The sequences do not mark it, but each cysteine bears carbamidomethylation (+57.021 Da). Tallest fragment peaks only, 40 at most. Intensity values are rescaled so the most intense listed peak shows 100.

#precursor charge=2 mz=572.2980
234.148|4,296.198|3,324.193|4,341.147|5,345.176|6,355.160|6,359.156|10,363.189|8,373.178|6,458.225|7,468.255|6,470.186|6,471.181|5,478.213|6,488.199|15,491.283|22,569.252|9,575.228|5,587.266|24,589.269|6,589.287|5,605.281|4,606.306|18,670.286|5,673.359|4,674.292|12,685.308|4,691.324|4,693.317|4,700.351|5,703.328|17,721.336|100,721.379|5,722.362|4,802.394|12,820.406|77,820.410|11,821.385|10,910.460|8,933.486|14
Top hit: [Gln->pyro-Glu]-QVIVDDKESK
P(correct): 99%
Elemental formula: C49H82N12O19
Error: -0.4 ppm
Explained intensity: 68%
Cleavages seen: 7 of 9
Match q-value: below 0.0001
Observed mass: 1142.581 Da
Order not shown by the fragments: Q1-V2, S9-K10
Peaks accounted for: {"y2": 234.148, "a3": 296.198, "b3": 324.193, "y3-H2O": 345.176, "int(DDK)": 359.156, "y3": 363.189, "int(VDDK)": 458.225, "int(DDKE)": 488.199, "y4": 491.283, "y5-NH3": 589.287, "y5": 606.306, "y6-H2O": 703.328, "y6": 721.336, "y7-H2O": 802.394, "y7": 820.406, "b8": 910.460, "y8": 933.486}

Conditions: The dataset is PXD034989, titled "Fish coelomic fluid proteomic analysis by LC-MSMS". The protease here was trypsin. Instrument | timsTOF Pro.